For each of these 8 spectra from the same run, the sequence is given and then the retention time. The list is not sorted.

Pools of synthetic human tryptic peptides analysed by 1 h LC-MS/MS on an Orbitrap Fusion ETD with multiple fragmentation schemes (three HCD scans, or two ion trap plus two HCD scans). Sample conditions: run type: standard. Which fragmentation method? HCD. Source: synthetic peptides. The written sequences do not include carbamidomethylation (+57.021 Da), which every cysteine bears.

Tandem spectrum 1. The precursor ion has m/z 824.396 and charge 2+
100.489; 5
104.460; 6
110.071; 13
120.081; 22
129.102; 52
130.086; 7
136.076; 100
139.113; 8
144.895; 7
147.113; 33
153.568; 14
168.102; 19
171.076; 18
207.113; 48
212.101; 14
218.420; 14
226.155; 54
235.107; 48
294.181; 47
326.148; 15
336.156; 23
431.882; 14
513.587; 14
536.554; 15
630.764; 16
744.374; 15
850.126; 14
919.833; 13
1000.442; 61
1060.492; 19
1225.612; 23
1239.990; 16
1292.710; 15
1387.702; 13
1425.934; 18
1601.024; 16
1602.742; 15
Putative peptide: YATSPKPNNSYMFK (0.99)
Assignments: 147.113 = y1 | 294.181 = y2 | 1000.442 = y8 | 1225.612 = y10 | 235.107 = b2 | 336.156 = b3 | 1060.492 = b10 | 129.102 = y1-H2O | 130.086 = y1-NH3 | 207.113 = a2 | 212.101 = internal PN | 226.155 = internal PK | 326.148 = internal PNN | 120.081 = imm. F | 136.076 = imm. Y
Eluted at 26.1 min

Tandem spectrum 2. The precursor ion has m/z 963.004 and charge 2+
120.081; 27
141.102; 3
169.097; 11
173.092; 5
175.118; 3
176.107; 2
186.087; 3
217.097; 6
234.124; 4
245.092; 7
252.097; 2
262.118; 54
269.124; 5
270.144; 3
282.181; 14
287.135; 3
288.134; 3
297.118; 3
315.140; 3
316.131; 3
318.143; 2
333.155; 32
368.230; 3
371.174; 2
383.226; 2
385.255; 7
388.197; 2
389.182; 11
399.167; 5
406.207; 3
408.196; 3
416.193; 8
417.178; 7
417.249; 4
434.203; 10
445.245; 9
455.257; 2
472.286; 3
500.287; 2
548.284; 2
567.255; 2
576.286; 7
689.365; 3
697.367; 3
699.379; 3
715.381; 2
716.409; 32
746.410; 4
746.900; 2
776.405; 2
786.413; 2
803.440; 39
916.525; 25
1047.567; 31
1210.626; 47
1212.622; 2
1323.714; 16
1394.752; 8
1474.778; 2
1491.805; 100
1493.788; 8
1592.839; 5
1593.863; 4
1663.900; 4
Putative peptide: FNATPALYMLSPFSPLR (0.99)
Assignments: 175.118 = y1 | 385.255 = y3 | 472.286 = y4 | 716.409 = y6 | 803.440 = y7 | 916.525 = y8 | 1047.567 = y9 | 1210.626 = y10 | 1323.714 = y11 | 1394.752 = y12 | 1491.805 = y13 | 746.410 = y13^2+ | 1592.839 = y14 | 1663.900 = y15 | 262.118 = b2 | 333.155 = b3 | 434.203 = b4 | 715.381 = b7 | 368.230 = y3-NH3 | 455.257 = y4-NH3 | 699.379 = y6-NH3 | 786.413 = y7-NH3 | 689.365 = y12-NH3^2+ | 1474.778 = y13-NH3 | 245.092 = b2-NH3 | 316.131 = b3-NH3 | 416.193 = b4-H2O | 417.178 = b4-NH3 | 697.367 = b7-H2O | 234.124 = a2 | 406.207 = a4 | 141.102 = internal PA-CO | 169.097 = internal PA | 173.092 = internal AT | 186.087 = internal NA | 269.124 = internal NAT-H2O | 270.144 = internal ATP | 282.181 = internal PAL | 287.135 = internal NAT | 383.226 = internal TPAL | 408.196 = internal LYM | 445.245 = internal PALY | 576.286 = internal PALYM | 120.081 = imm. F
Eluted at 58.9 min

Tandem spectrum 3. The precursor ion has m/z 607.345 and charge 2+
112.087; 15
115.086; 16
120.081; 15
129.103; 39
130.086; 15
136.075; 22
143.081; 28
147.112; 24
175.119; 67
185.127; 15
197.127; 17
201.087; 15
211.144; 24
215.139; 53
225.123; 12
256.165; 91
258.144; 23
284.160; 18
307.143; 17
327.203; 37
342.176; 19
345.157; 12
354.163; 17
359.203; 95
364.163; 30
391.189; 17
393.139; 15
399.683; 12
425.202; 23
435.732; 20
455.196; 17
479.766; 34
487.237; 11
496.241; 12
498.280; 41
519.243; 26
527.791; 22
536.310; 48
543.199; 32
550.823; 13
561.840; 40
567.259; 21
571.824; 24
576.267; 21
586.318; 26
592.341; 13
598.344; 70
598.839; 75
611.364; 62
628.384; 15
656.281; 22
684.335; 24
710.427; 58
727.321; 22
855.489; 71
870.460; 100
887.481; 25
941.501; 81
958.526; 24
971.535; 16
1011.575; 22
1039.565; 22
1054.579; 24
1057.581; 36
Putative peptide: AALACVLRPSR (0.99)
Assignments: 175.119 = y1 | 359.203 = y3 | 628.384 = y5 | 887.481 = y7 | 958.526 = y8 | 479.766 = y8^2+ | 536.310 = y9^2+ | 571.824 = y10^2+ | 143.081 = b2 | 256.165 = b3 | 327.203 = b4 | 487.237 = b5 | 855.489 = b8 | 1039.565 = b10 | 342.176 = y3-NH3 | 498.280 = y4-NH3 | 611.364 = y5-NH3 | 710.427 = y6-NH3 | 870.460 = y7-NH3 | 435.732 = y7-NH3^2+ | 941.501 = y8-NH3 | 1054.579 = y9-NH3 | 527.791 = y9-NH3^2+ | 115.086 = a2 | 1011.575 = a10 | 598.344 = precursor-H2O^2+ | 598.839 = precursor-NH3^2+ | 185.127 = internal AL | 345.157 = internal LAC | 112.087 = imm. R-NH3
Eluted at 28.7 min

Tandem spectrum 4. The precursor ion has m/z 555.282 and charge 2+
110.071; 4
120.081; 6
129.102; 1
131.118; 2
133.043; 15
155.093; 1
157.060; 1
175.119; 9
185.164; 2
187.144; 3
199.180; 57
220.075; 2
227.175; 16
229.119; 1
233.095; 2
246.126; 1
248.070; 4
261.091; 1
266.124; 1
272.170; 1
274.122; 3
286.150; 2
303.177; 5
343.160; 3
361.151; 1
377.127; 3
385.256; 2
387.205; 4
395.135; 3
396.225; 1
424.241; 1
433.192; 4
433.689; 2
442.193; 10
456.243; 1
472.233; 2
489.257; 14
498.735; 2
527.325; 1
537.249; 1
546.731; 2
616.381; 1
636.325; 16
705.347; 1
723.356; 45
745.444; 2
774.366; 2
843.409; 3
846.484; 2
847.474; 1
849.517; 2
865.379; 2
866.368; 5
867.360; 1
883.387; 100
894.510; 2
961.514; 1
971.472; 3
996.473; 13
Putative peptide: LLCSFWQR (0.99)
Assignments: 175.119 = y1 | 303.177 = y2 | 489.257 = y3 | 636.325 = y4 | 723.356 = y5 | 883.387 = y6 | 442.193 = y6^2+ | 996.473 = y7 | 498.735 = y7^2+ | 227.175 = b2 | 387.205 = b3 | 286.150 = y2-NH3 | 472.233 = y3-NH3 | 705.347 = y5-H2O | 865.379 = y6-H2O | 433.192 = y6-H2O^2+ | 199.180 = a2 | 220.075 = internal CS-CO | 246.126 = internal LC-CO | 248.070 = internal CS | 274.122 = internal LC | 361.151 = internal LCS | 377.127 = internal CSF-H2O | 395.135 = internal CSF | 120.081 = imm. F | 133.043 = imm. C(cam)
Eluted at 40.8 min

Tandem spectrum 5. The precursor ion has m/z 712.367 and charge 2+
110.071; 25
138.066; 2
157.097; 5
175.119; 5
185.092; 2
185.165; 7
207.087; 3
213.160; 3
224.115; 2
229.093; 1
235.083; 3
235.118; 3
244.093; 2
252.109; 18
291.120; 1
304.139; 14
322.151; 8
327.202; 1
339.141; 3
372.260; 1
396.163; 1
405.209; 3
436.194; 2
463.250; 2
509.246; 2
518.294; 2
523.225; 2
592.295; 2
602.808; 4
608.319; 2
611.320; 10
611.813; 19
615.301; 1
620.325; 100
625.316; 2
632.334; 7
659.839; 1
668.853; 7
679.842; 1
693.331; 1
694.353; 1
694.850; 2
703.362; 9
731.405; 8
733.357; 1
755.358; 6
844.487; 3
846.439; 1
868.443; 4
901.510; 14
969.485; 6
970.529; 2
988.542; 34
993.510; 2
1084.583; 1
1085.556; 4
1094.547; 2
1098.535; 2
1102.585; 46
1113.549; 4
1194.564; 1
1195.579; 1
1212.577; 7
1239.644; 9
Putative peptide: SPHNSGLVNLTER (0.99)
Assignments: 175.119 = y1 | 405.209 = y3 | 518.294 = y4 | 632.334 = y5 | 731.405 = y6 | 844.487 = y7 | 901.510 = y8 | 988.542 = y9 | 1102.585 = y10 | 1239.644 = y11 | 620.325 = y11^2+ | 668.853 = y12^2+ | 185.092 = b2 | 322.151 = b3 | 436.194 = b4 | 523.225 = b5 | 693.331 = b7 | 625.316 = b12^2+ | 970.529 = y9-H2O | 1084.583 = y10-H2O | 1085.556 = y10-NH3 | 611.320 = y11-H2O^2+ | 611.813 = y11-NH3^2+ | 304.139 = b3-H2O | 157.097 = a2 | 703.362 = precursor-H2O^2+ | 185.165 = internal LV-CO | 213.160 = internal LV | 224.115 = internal HN-CO | 235.118 = internal PH | 252.109 = internal HN | 327.202 = internal LVN | 339.141 = internal HNS | 396.163 = internal HNSG | 110.071 = imm. H
Eluted at 26.6 min

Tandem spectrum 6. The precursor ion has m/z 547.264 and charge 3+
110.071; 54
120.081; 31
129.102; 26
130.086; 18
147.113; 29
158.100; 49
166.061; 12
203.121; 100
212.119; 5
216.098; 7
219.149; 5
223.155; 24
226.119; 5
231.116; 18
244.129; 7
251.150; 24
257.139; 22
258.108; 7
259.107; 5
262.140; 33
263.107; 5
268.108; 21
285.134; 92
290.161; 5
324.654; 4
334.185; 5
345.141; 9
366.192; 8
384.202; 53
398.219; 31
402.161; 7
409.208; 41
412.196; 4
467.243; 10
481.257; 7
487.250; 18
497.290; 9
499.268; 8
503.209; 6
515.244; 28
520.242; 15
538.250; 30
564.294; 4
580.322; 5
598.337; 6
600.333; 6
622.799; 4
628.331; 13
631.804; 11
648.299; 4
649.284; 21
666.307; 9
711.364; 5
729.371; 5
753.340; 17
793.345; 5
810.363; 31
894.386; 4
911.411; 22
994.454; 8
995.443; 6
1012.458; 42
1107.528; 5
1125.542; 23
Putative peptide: MVFHITTGSQEFDK (0.99)
Assignments: 147.113 = y1 | 262.140 = y2 | 409.208 = y3 | 538.250 = y4 | 666.307 = y5 | 753.340 = y6 | 810.363 = y7 | 911.411 = y8 | 1012.458 = y9 | 1125.542 = y10 | 631.804 = y11^2+ | 231.116 = b2 | 515.244 = b4 | 628.331 = b5 | 729.371 = b6 | 129.102 = y1-H2O | 130.086 = y1-NH3 | 244.129 = y2-H2O | 520.242 = y4-H2O | 648.299 = y5-H2O | 649.284 = y5-NH3 | 324.654 = y5-H2O^2+ | 894.386 = y8-NH3 | 994.454 = y9-H2O | 1107.528 = y10-H2O | 622.799 = y11-H2O^2+ | 711.364 = b6-H2O | 203.121 = a2 | 487.250 = a4 | 600.333 = a5 | 216.098 = internal SQ | 223.155 = internal HI-CO | 251.150 = internal HI | 257.139 = internal FH-CO | 258.108 = internal QE | 285.134 = internal FH | 345.141 = internal SQE | 384.202 = internal VFH | 398.219 = internal FHI | 402.161 = internal GSQE | 497.290 = internal VFHI | 499.268 = internal FHIT | 110.071 = imm. H | 120.081 = imm. F
Eluted at 35.3 min

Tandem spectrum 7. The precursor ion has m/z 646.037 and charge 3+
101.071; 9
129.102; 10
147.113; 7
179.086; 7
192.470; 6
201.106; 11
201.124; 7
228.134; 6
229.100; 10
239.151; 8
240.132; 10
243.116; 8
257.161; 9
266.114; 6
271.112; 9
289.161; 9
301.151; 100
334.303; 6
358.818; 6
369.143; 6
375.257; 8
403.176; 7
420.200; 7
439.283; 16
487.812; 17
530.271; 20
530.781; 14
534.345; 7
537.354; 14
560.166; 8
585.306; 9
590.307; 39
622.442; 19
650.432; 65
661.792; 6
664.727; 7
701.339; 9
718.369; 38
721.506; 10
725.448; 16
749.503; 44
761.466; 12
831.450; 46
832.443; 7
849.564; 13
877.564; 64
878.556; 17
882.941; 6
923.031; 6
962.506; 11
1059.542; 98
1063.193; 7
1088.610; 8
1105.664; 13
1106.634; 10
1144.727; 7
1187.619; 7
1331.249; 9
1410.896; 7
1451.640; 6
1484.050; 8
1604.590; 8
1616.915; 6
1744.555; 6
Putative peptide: RPLLGIVQPMLQGIMNR (0.99)
Assignments: 289.161 = y2 | 420.200 = y3 | 590.307 = y5 | 718.369 = y6 | 831.450 = y7 | 962.506 = y8 | 1059.542 = y9 | 530.271 = y9^2+ | 1187.619 = y10 | 537.354 = b5 | 650.432 = b6 | 749.503 = b7 | 375.257 = b7^2+ | 877.564 = b8 | 439.283 = b8^2+ | 487.812 = b9^2+ | 1105.664 = b10 | 403.176 = y3-NH3 | 701.339 = y6-NH3 | 1088.610 = b10-NH3 | 622.442 = a6 | 721.506 = a7 | 849.564 = a8 | 201.106 = internal PM-CO | 228.134 = internal VQ | 229.100 = internal PM | 101.071 = imm. Q
Eluted at 53.6 min

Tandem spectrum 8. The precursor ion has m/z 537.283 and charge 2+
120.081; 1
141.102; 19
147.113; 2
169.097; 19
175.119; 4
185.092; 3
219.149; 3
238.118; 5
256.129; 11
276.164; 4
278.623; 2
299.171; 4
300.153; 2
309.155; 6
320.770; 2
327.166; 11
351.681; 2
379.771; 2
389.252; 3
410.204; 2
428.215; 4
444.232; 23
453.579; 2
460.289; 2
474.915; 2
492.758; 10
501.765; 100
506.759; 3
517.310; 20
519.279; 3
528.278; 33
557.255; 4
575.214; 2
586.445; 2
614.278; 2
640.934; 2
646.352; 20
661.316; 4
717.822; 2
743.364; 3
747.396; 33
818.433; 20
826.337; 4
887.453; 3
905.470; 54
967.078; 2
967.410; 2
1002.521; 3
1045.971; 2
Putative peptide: APSATEGALTR (0.99)
Assignments: 175.119 = y1 | 276.164 = y2 | 389.252 = y3 | 460.289 = y4 | 517.310 = y5 | 646.352 = y6 | 747.396 = y7 | 818.433 = y8 | 905.470 = y9 | 1002.521 = y10 | 501.765 = y10^2+ | 169.097 = b2 | 256.129 = b3 | 327.166 = b4 | 428.215 = b5 | 557.255 = b6 | 614.278 = b7 | 887.453 = y9-H2O | 444.232 = y9-H2O^2+ | 492.758 = y10-H2O^2+ | 238.118 = b3-H2O | 309.155 = b4-H2O | 410.204 = b5-H2O | 141.102 = a2 | 299.171 = a4 | 528.278 = precursor-H2O^2+ | 185.092 = internal PS
Eluted at 20.0 min